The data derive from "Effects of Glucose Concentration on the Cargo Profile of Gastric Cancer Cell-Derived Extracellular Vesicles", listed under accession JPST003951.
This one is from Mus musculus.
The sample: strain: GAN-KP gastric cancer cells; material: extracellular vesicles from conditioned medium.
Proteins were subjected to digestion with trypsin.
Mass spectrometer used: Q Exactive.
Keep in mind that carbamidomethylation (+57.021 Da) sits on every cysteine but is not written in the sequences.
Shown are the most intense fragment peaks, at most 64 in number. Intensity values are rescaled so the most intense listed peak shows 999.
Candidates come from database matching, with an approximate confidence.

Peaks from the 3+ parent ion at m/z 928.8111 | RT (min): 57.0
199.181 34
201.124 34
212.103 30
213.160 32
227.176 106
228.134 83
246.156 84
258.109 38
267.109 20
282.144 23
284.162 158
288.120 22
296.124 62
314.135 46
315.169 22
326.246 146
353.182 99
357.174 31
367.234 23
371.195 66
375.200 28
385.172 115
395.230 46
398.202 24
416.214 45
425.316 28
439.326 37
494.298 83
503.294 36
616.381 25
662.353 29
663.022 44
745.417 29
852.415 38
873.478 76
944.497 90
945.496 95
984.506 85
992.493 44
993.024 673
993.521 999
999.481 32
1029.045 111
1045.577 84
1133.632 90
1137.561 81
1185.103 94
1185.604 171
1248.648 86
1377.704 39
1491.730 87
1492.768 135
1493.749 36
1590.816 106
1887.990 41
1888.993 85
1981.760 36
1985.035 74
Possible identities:
1) TSINPSEAPPSIVNEDFLQELKEAR 99%
Modified residues: none; Elemental formula: C121H194N32O43; Calculated monoisotopic mass: 2783.3978 Da; Mass error: +4.9 ppm; Matched intensity: 73%; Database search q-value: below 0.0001
Peak annotations: 246.156 (y2); 375.200 (y3); 503.294 (y4); 616.381 (y5); 745.417 (y6); 873.478 (y7); 1133.632 (y9); 1248.648 (y10); 1377.704 (y11); 1491.730 (y12); 1590.816 (y13); 1887.990 (y16); 944.497 (y16++); 1985.035 (y17); 993.024 (y17++); 1185.103 (y21++); 416.214 (b4); 984.506 (y17-NH3++); 284.162 (b3-H2O); 398.202 (b4-H2O); 282.144 (int. PPS); 288.120 (int. SEA); 296.124 (int. PSE-H2O); 314.135 (int. PSE); 315.169 (int. SIN); 353.182 (int. APPS); 371.195 (int. LQE); 385.172 (int. PSEA); 395.230 (int. PPSI); 494.298 (int. PPSIV); 993.521 (y17++ M+1); 1185.604 (y21++ M+1); 1888.993 (y16 M+1)